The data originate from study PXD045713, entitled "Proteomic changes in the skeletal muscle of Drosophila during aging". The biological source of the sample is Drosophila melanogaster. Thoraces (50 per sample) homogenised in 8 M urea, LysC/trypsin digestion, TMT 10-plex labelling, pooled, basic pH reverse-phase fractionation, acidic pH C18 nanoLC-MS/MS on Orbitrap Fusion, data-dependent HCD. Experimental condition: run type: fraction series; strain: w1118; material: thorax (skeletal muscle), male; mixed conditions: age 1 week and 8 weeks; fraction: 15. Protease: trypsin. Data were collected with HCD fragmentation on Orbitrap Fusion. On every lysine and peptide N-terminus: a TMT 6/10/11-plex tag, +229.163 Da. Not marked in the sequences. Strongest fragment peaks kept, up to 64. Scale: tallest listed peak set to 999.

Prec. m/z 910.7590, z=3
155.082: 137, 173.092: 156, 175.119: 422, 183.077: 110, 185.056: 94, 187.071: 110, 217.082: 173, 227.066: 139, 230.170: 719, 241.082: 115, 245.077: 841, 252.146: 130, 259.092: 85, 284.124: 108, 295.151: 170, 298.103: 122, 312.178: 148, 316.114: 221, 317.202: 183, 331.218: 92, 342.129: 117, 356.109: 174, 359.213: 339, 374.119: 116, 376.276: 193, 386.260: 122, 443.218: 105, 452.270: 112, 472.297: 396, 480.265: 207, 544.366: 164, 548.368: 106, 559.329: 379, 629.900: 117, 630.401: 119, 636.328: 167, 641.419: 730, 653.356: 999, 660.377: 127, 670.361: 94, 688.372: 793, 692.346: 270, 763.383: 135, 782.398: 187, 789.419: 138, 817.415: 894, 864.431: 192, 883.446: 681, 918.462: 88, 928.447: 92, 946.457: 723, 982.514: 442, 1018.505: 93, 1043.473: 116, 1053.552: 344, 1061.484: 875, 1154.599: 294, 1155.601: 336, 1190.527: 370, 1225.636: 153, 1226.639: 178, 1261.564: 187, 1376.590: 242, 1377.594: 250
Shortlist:
- ELSEEEDEADEATAVTEPLMHR [confident]
Mods: only the fixed ones
Elemental formula: C110[13C]4H181N28[15N]O46S
Error: +0.4 ppm
Explained intensity: 81%
Bond coverage: 20 of 21
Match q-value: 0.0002
Protein's organism: Drosophila melanogaster
Matched peaks:
internal-AT-H2O: 155.08
internal-AT: 173.09
y1: 175.12
internal-AD: 187.07
internal-SE: 217.08
internal-ED-H2O: 227.07
intact tag: 230.17
internal-EE-H2O: 241.08
internal-ED: 245.08
internal-EE: 259.09
y2-NH3: 295.15
internal-DEA-H2O: 298.10
y2: 312.18
internal-DEA: 316.11
a1: 331.22
internal-EED-H2O: 356.11
b1: 359.21
internal-EED: 374.12
y3: 443.22
b2: 472.30
b3: 559.33
y5-NH3: 636.33
y5: 653.36
a4: 660.38
b4-H2O: 670.36
b4: 688.37
y6: 782.40
a5: 789.42
b5: 817.42
y7: 883.45
a6: 918.46
b6-H2O: 928.45
b6: 946.46
y8: 982.51
b7-H2O: 1043.47
y9: 1053.55
b7: 1061.48
y10: 1154.60
y10 13C: 1155.60
b8: 1190.53
y11: 1225.64
y11 13C: 1226.64
b9: 1261.56
b10: 1376.59
b10 13C: 1377.59